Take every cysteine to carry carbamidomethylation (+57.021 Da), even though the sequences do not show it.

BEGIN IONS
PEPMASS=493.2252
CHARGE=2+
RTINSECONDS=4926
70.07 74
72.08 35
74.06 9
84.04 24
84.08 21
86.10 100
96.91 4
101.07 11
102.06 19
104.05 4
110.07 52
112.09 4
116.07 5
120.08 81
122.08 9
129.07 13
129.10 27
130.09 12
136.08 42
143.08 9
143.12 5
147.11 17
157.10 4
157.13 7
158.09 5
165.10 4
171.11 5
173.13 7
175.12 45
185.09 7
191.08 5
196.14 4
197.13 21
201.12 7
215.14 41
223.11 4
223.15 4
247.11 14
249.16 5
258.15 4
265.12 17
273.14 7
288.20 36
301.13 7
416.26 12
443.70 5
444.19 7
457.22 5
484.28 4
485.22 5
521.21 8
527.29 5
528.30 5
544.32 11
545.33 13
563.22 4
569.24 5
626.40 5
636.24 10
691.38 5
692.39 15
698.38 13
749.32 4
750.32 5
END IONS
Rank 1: HYDFFEK
How sure: strong
Modified residues: none
Elemental formula: C48H60N10O13
Share of listed intensity explained: 32%
Backbone bonds with an ion: 3 of 6
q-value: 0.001
Measured neutral mass: 984.436 Da
Order not shown by the fragments: H1-Y2, D3-F4, F5-E6
Peak assignments: 120.08 Imm-F, 110.07 Imm-H, 136.08 Imm-Y, 129.10 y1-18, 84.04 Imm-E-18, 84.08 Imm-K-17, 102.06 Imm-E, 147.11 y1, 130.09 y1-17, 273.14 a2, 301.13 b2, 258.15 y2-18, 563.22 b4

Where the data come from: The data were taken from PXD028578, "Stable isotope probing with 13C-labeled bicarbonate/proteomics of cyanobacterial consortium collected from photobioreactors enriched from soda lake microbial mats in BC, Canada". Sample details: organism: cyanobacterial consortium (Candidatus Phormidium alkaliphilum with heterotrophic bacteria); material: cell pellet; treatment: 13C-bicarbonate (2% 13C); setting: stirred photobioreactor, 16:8 h light:dark. Proteolytic enzyme: trypsin. How were the spectra acquired? On Q Exactive, using HCD.